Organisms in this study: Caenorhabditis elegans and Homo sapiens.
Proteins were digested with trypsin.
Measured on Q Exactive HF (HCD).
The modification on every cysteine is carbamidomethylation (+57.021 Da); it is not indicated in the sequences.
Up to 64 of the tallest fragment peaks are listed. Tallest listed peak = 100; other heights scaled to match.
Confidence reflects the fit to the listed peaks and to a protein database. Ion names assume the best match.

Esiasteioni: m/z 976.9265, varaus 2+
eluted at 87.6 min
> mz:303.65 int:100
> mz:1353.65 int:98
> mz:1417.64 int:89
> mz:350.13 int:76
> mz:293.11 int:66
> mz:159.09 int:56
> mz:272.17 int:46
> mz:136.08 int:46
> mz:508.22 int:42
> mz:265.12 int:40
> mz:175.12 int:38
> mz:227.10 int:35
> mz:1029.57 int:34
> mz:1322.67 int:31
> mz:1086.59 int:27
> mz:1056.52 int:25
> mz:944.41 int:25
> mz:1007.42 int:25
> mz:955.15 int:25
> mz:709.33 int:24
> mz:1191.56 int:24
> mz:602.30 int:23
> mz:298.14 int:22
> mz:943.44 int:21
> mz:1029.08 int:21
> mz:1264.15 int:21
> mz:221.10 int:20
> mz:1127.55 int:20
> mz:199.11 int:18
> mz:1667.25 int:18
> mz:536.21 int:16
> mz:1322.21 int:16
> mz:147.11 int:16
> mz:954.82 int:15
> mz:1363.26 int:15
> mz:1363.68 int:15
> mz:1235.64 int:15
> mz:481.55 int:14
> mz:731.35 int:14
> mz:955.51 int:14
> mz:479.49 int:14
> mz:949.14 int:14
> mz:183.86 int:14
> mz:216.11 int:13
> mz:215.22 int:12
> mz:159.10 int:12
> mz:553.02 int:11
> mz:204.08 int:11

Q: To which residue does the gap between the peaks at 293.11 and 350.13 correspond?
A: A gap of 57.02 fits glycine (G), residue mass 57.02.

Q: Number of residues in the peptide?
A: 16 residues long.

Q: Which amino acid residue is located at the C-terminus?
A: Arginine, R.

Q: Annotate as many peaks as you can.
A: y(12)-64 at 1353.65 | y(12) at 1417.64 | b(3) at 350.13 | b(2) at 293.11 | Imm-W at 159.09 | y(2) at 272.17 | Imm-Y at 136.08 | a(4) at 508.22 | a(2) at 265.12 | y(1) at 175.12 | y(9)-64 at 1056.52 | y(8) at 1007.42 | y(12)^2+ at 709.33 | y(10) at 1191.56 | internal-PEA at 298.14 | y(10)-64 at 1127.55 | b(4) at 536.21 | y(6) at 731.35

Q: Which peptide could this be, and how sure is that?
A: YEGWPEALEM[+15.9949]EGCIPR
P(correct): 0.99

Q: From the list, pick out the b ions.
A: b2, b3 and b4.

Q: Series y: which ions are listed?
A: y1, y2, y6, y8, y10 and y12.

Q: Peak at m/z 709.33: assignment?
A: m/z 709.33 is identified as y(12)^2+, representing the last 12 residues (PEALEMEGCIPR), charge 2+.